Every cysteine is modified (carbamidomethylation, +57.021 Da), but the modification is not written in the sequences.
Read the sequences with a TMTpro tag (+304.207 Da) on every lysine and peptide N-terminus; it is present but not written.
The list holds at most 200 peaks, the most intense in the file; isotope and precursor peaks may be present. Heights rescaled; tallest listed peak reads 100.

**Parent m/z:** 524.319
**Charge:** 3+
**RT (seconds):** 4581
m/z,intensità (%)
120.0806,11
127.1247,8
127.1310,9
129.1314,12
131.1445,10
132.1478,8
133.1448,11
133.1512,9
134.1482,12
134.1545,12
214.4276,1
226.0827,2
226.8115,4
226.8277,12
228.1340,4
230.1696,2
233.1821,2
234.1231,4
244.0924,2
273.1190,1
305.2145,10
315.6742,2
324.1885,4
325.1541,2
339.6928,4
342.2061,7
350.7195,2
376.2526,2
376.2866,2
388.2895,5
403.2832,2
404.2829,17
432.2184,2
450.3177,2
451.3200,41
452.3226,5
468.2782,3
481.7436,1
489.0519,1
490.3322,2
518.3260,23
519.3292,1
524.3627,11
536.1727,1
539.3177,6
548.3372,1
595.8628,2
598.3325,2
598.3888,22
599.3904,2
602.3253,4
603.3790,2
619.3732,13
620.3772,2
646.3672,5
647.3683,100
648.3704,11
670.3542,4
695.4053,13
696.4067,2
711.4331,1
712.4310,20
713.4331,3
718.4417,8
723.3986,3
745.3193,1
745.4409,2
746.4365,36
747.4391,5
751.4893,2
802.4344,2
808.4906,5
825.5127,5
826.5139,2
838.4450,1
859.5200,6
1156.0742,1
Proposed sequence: VNEVLNFK
Match probability: 0.99
PTMs: only the fixed ones | Calculated monoisotopic mass: 1569.9376 Da | Explained intensity: 80% | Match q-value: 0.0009 | Protein: Lipoprotein releasing system transmembrane protein (lolC, Q6MMY1) | Location: 117-124 | Observed mass: 1569.935 Da | Order taken from the database: none
Assigned peaks: 120.0806 (imm. F) | 127.1247 (tag reporter) | 127.1310 (tag reporter) | 129.1314 (tag reporter) | 131.1445 (tag reporter) | 132.1478 (tag reporter) | 133.1448 (tag reporter) | 133.1512 (tag reporter) | 134.1482 (tag reporter) | 134.1545 (tag reporter) | 226.0827 (internal-NE-H2O) | 228.1340 (internal-LN) | 244.0924 (internal-NE) | 305.2145 (cleaved tag) | 376.2866 (a1) | 404.2829 (b1) | 451.3200 (y1) | 452.3226 (y1 13C) | 490.3322 (a2) | 518.3260 (b2) | 519.3292 (b2 13C) | 598.3888 (y2) | 599.3904 (y2 13C) | 619.3732 (a3) | 620.3772 (a3 13C) | 647.3683 (b3) | 648.3704 (b3 13C) | 695.4053 (y3-NH3) | 696.4067 (y3-NH3 13C) | 712.4310 (y3) | 713.4331 (y3 13C) | 718.4417 (a4) | 746.4365 (b4) | 747.4391 (b4 13C) | 808.4906 (y4-NH3) | 825.5127 (y4) | 826.5139 (y4 13C) | 859.5200 (b5)

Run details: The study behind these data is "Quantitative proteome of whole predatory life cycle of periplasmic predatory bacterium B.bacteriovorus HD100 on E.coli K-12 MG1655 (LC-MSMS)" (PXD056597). Sample: Bdellovibrio bacteriovorus HD100. Sample conditions: strain: HD100 and K-12 MG1655; material: cell pellet; genotype: wild type; medium: Ca/HEPES buffer. Protein cleavage by trypsin. The instrument used was Orbitrap Fusion Lumos.